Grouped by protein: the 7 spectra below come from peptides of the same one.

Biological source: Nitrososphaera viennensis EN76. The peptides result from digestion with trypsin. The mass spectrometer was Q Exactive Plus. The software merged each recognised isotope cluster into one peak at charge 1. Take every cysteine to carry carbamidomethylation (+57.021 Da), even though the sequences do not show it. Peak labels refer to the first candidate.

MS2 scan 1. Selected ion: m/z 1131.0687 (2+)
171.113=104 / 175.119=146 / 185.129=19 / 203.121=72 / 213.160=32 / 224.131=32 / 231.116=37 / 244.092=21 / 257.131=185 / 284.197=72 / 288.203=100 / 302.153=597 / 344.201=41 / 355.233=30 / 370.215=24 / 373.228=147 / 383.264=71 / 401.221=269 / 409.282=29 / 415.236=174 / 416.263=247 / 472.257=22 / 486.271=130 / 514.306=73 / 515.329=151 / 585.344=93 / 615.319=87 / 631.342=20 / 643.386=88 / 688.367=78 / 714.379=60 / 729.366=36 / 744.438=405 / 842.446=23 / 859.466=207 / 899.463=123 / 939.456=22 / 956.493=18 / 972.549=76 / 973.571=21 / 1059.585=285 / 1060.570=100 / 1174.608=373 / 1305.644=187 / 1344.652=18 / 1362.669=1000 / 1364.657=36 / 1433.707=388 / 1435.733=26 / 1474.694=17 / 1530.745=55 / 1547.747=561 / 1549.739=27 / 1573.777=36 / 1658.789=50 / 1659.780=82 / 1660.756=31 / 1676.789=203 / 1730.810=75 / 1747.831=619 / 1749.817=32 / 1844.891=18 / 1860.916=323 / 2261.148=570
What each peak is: 171.113 b2 | 175.119 y1 | 185.129 int(LA) | 203.121 int(MV-CO) | 213.160 int(VL) | 231.116 int(MV) | 244.092 int(EN) | 284.197 int(VLA) | 288.203 y2 | 302.153 b3 | 344.201 int(MVL) | 373.228 a4 | 401.221 b4 | 415.236 int(AMVL) | 416.263 y3 | 514.306 b5 | 515.329 y4 | 585.344 b6 | 643.386 y5 | 714.379 b7 | 744.438 y6 | 842.446 y7-NH3 | 859.466 y7 | 899.463 b9 | 939.456 b10-NH3 | 956.493 b10 | 972.549 y8 | 1059.585 y9 | 1174.608 y10 | 1305.644 y11 | 1344.652 y12-H2O | 1362.669 y12 | 1433.707 y13 | 1547.747 y14 | 1658.789 y15-H2O | 1659.780 y15-NH3 | 1676.789 y15 | 1730.810 y16-NH3 | 1747.831 y16 | 1860.916 y17
Potential peptides:
1. VAMVLAENAGMDSLDTQVQLR, near certain

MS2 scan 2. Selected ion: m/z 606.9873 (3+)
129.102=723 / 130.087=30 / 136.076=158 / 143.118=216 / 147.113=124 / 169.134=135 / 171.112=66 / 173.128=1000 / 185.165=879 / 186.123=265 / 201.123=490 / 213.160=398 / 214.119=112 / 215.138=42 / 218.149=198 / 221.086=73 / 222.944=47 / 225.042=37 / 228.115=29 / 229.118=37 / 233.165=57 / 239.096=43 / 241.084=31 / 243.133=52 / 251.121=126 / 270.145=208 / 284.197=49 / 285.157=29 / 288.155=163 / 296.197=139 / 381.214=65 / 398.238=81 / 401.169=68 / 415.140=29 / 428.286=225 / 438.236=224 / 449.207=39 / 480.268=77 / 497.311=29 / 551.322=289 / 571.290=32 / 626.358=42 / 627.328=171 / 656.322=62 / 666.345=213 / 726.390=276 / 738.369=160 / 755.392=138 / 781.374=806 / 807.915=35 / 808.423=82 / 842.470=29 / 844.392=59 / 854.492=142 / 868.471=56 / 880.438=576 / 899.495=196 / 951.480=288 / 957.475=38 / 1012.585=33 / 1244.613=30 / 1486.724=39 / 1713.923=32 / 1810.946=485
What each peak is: 129.102 y1-H2O | 130.087 y1-NH3 | 136.076 Y immonium | 143.118 int(AV-CO) | 147.113 y1 | 171.112 int(AV) | 185.165 a2 | 186.123 int(NV-CO) | 201.123 y2-NH3 | 213.160 b2 | 214.119 int(NV) | 215.138 int(EL-CO) | 218.149 y2 | 229.118 int(VE) | 243.133 int(EL) | 284.197 b3 | 285.157 int(ANV) | 381.214 y3 | 398.238 b4 | 401.169 int(AVDD) | 438.236 y4 | 497.311 b5 | 551.322 y5 | 626.358 b6 | 666.345 y6 | 738.369 b7-NH3 | 755.392 b7 | 781.374 y7 | 868.471 b8 | 880.438 y8 | 951.480 y9
Potential peptides:
1. VLANVEELAVDDLGYAK, near certain

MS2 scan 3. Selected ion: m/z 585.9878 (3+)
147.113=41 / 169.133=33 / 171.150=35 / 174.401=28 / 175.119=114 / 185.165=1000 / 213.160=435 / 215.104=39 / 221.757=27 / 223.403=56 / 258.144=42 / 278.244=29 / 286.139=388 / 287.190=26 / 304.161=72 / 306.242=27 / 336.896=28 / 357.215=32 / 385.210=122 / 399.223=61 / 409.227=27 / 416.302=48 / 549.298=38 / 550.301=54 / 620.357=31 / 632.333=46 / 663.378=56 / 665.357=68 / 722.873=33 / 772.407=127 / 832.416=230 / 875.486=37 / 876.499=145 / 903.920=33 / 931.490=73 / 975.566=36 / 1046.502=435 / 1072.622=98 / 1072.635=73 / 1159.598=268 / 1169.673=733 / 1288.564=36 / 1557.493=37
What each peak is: 175.119 y1 | 185.165 a2 | 213.160 b2 | 215.104 int(VD) | 258.144 int(EK) | 286.139 int(VDA) | 304.161 y2 | 385.210 int(VVDA) | 399.223 int(DAVL) | 632.333 y5 | 665.357 y12 2+ | 722.873 y13 2+ | 772.407 y14 2+ | 832.416 y7 | 931.490 y8 | 1046.502 y9 | 1159.598 y10
Potential peptides:
1. LVVDAVLDVAEKAEER, near certain

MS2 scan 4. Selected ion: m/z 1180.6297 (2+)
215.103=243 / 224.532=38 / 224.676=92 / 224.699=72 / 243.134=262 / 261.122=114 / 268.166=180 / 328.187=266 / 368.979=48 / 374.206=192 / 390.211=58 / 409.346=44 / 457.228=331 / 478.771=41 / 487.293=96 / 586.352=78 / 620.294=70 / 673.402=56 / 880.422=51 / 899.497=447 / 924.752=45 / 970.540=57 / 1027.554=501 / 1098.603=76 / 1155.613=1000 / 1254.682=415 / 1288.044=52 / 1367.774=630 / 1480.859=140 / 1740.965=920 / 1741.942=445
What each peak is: 215.103 b2 | 243.134 int(LE) | 261.122 int(YP) | 328.187 b3 | 374.206 int(PYI) | 390.211 y3 | 457.228 b4 | 487.293 int(PYIL) | 620.294 b5 | 673.402 y6 | 880.422 b7 | 899.497 y8 | 970.540 y9 | 1027.554 y10 | 1098.603 y11 | 1155.613 y12 | 1254.682 y13 | 1367.774 y14 | 1480.859 y15 | 1740.965 y17
Potential peptides:
1. DVLEYPYILVGAGAPEGLLSQR, near certain

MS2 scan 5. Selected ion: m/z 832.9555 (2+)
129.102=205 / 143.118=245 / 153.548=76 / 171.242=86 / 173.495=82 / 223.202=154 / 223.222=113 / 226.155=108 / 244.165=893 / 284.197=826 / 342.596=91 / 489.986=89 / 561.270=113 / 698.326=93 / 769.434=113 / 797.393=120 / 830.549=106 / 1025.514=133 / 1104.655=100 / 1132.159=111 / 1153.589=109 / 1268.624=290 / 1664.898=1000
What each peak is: 129.102 y1-H2O | 143.118 a2 | 226.155 y2-H2O | 244.165 y2 | 284.197 b3 | 561.270 y5 | 698.326 y6 | 769.434 b7 | 797.393 y7 | 1025.514 y9 | 1104.655 b10 | 1153.589 y10 | 1268.624 y11 | 1664.898 prec
Potential peptides:
1. GIILDKEVVHGEMPK, near certain

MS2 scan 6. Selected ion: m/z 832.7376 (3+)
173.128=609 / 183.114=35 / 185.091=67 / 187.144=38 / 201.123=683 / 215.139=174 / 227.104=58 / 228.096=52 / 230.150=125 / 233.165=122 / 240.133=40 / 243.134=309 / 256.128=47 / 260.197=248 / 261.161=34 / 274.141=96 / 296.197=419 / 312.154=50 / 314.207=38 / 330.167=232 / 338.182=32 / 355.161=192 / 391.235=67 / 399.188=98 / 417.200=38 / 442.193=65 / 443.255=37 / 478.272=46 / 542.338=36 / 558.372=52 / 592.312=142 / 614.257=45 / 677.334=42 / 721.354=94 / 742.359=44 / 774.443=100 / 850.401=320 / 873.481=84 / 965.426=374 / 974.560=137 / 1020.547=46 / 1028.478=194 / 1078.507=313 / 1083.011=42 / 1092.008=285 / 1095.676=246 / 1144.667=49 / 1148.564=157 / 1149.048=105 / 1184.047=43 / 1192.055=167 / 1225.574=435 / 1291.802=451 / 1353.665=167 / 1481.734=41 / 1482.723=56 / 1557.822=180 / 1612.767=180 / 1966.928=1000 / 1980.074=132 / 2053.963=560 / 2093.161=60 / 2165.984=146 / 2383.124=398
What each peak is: 173.128 a2 | 183.114 b2-H2O | 185.091 int(SP) | 201.123 b2 | 215.139 int(IE-CO) | 227.104 int(PE) | 233.165 int(FL-CO) | 243.134 int(IE) | 260.197 y2 | 261.161 int(FL) | 296.197 b3-H2O | 312.154 int(SIE-H2O) | 314.207 b3 | 330.167 int(SIE) | 355.161 int(PEQ) | 391.235 y3 | 417.200 int(SIES) | 442.193 int(SPEQ) | 443.255 b4 | 478.272 y4 | 592.312 y5 | 614.257 int(PEQMQ) | 677.334 y11 2+ | 721.354 y6 | 742.359 int(PEQMQK) | 850.401 y7 | 965.426 y8 | 1078.507 y9 | 1083.011 y18-H2O 2+ | 1092.008 y18 2+ | 1148.564 y19 2+ | 1192.055 y20 2+ | 1225.574 y10 | 1353.665 y11 | 1481.734 y12 | 1612.767 y13 | 1966.928 y16 | 2053.963 y17 | 2165.984 y18-NH3 | 2383.124 y20
Potential peptides:
1. ISIESPEQMQKFLDEENSMLK, near certain

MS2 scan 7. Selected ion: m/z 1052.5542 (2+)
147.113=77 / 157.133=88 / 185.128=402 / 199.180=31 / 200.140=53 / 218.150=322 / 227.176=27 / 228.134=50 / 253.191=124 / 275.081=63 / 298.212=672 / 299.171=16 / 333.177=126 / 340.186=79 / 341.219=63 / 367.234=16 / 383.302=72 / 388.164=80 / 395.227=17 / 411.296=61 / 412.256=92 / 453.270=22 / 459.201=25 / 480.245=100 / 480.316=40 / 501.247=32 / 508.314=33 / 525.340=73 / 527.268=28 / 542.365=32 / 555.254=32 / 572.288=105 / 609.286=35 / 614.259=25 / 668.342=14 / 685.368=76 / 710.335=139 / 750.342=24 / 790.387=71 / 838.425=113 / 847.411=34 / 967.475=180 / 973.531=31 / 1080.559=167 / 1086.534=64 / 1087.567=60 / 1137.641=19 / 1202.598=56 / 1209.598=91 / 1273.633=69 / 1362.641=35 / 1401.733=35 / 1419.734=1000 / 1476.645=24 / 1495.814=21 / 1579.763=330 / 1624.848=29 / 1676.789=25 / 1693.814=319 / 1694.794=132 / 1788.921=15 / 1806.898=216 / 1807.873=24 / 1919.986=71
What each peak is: 147.113 y1 | 157.133 a2 | 185.128 b2 | 199.180 int(LL-CO) | 200.140 y2-H2O | 218.150 y2 | 227.176 int(LL) | 228.134 int(LN) | 275.081 int(NC) | 298.212 b3 | 333.177 y3 | 340.186 int(PLE) | 341.219 int(LLN) | 383.302 a4 | 388.164 int(LNC) | 411.296 b4 | 412.256 int(ALLN) | 453.270 int(PLEI) | 480.245 y4 | 501.247 int(LLNC) | 508.314 b5-NH3 | 525.340 b5 | 609.286 y5 | 668.342 b6-NH3 | 685.368 b6 | 710.335 y6 | 790.387 y13 2+ | 838.425 y7 | 847.411 y14 2+ | 967.475 y8 | 1080.559 y9 | 1137.641 b10 | 1209.598 y10 | 1401.733 y12-H2O | 1419.734 y12 | 1495.814 b13 | 1579.763 y13 | 1624.848 b14 | 1676.789 y14-NH3 | 1693.814 y14 | 1806.898 y15 | 1919.986 y16
Potential peptides:
1. IALLNCPLEIEKTEFDAK, near certain

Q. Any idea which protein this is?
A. Archaeal thermosome subunit (ths2, A0A060HGQ0).

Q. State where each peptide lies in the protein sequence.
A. LVVDAVLDVAEKAEER (178-193), GIILDKEVVHGEMPK (225-239), IALLNCPLEIEKTEFDAK (246-263), ISIESPEQMQKFLDEENSMLK (264-284), VLANVEELAVDDLGYAK (339-355), DVLEYPYILVGAGAPEGLLSQR (407-428), VAMVLAENAGMDSLDTQVQLR (454-474).

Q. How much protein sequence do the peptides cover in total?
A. The sequence coverage is 130 of 551 residues, equal to 24%.